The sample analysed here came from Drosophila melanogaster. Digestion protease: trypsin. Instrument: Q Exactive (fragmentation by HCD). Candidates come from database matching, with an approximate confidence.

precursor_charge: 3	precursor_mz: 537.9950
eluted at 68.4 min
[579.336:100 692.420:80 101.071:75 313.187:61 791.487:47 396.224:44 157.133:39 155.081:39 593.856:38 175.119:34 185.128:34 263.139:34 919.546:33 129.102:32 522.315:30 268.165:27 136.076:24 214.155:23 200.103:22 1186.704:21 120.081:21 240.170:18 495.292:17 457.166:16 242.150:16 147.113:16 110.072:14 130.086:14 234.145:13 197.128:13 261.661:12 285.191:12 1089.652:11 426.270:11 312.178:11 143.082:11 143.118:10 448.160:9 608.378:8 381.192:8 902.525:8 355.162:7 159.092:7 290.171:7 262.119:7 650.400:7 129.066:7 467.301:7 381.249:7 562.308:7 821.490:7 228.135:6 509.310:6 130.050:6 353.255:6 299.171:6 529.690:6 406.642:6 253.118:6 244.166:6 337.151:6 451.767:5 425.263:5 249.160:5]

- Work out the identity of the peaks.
  175.12 [y1 +R] | 312.18 [y2 +H] | 425.26 [y3 +I] | 522.32 [y4 +P] | 261.66 [y4++] | 579.34 [y5 +G] | 290.17 [y5++] | 692.42 [y6 +L] | 791.49 [y7 +V] | 919.55 [y8 +Q] | 1089.65 [y10 +GI] | 1186.70 [y11 +P] | 593.86 [y11++] | 650.40 [y12++ +L] | 185.13 [b2 +LA] | 313.19 [b3 +Q] | 426.27 [b4 +L] | 821.49 [b8] | 562.31 [y5-NH3] | 902.53 [y8-NH3] | 451.77 [y8-NH3++] | 157.13 [a2] | 285.19 [a3] | 155.08 [int. PG] | 200.10 [int. AQ] | 214.16 [int. QL-CO] | 228.14 [int. QV] | 242.15 [int. QL] | 268.17 [int. LPG] | 299.17 [int. GIQ] | 381.25 [int. LPGI] | 396.22 [int. QLPG] | 495.29 [int. PGIQV] | 608.38 [int. PGIQVL] | 101.07 [immonium Q] | 110.07 [immonium H]

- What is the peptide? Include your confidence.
    LAQLPGIQVLGPIHR | 99%

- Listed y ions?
  y1, y2, y3, y4, y5, y6, y7, y8, y10, y11 and y12.

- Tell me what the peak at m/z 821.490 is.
  m/z 821.490 is b8: the first 8 residues (LAQLPGIQ), charge 1+.

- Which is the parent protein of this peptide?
  Coatomer subunit gamma (gammaCOP, Q8I0G5), residues 625 to 639; the same sequence is also encoded elsewhere (other genes: 1).